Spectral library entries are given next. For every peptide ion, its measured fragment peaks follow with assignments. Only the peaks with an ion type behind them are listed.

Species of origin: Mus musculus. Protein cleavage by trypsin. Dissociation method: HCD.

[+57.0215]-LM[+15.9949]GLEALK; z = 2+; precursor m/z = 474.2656
129.102 <19>[y1-H2O]  130.086 <13>[y1-NH3]  143.118 <100>[a1]  147.113 <20>[y1]  171.113 <3>[b1]  254.150 <3>[b2-CH4SO]  260.196 <8>[y2]  300.155 <3>[internal GLE]
318.148 <8>[b2]  331.233 <6>[y3]  371.194 <7>[internal GLEA]  375.172 <2>[b3]  442.265 <8>[y4-H2O]  460.274 <5>[y4]  488.247 <2>[b4]  573.362 <2>[y5]
617.293 <4>[b5]  624.337 <3>[b6-CH4SO]  630.383 <30>[y6]  688.342 <2>[b6]  713.421 <17>[y7-CH4SO]  777.413 <17>[y7]
Estimated probability: 0.90

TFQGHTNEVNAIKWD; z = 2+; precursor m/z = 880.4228
110.071 <17>[imm(H)]  120.080 <7>[imm(F)]  159.092 <25>[imm(W)]  186.087 <8>[internal QG]  214.119 <8>[internal VN]  221.129 <39>[a2]  242.186 <10>[internal IK]  249.124 <13>[b2]
320.124 <33>[y2]  448.219 <81>[y3]  458.197 <7>[b8++]  543.268 <14>[a5]  556.244 <14>[b10-NH3++]  564.757 <24>[b10++]  571.264 <18>[b5]  600.274 <26>[b11++]
672.312 <19>[b6]  786.357 <13>[b7]  805.399 <9>[b14-NH3++]  813.915 <16>[b14++]  871.905 <10>[prec-NH3++]  915.384 <36>[b8]  996.453 <9>[b9-H2O]  997.453 <14>[b9-NH3]
1014.455 <39>[b9]  1111.483 <9>[b10-NH3]  1128.507 <25>[b10]  1181.528 <14>[b11-H2O]  1182.521 <15>[b11-NH3]  1199.542 <100>[b11]  1294.635 <11>[b12-H2O]  1295.611 <19>[b12-NH3]
1312.630 <63>[b12]  1440.729 <8>[b13]
Estimated probability: 0.99

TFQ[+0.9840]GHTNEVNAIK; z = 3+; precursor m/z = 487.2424
110.071 <19>[imm(H)]  120.081 <32>[imm(F)]  129.102 <18>[y1-H2O]  130.086 <17>[y1-NH3]  147.113 <30>[y1]  158.095 <4>[internal NA-CO]  167.094 <4>[internal GH-CO]  186.089 <3>[internal NA]
195.088 <9>[internal GH]  221.128 <100>[a2]  231.112 <4>[b2-H2O]  249.123 <12>[b2]  260.197 <9>[y2]  324.131 <6>[internal Q[+0.9840]GH]  331.235 <4>[y3]  445.276 <6>[y4]
504.271 <4>[y9-H2O++]  513.273 <5>[y9++]  532.781 <5>[y10-H2O++]  533.281 <6>[y10-H2O++ 13C]  541.784 <6>[y10++]  542.286 <7>[y10++ 13C]  544.345 <4>[y5]  597.297 <10>[y11-H2O++]
606.311 <10>[y11++]  671.329 <3>[y12-NH3++]  673.391 <4>[y6]  679.843 <5>[y12++]  680.348 <5>[y12++ 13C]  787.434 <8>[y7]  888.485 <15>[y8]  916.386 <3>[b8]
917.382 <4>[b8 13C]
Estimated probability: 0.99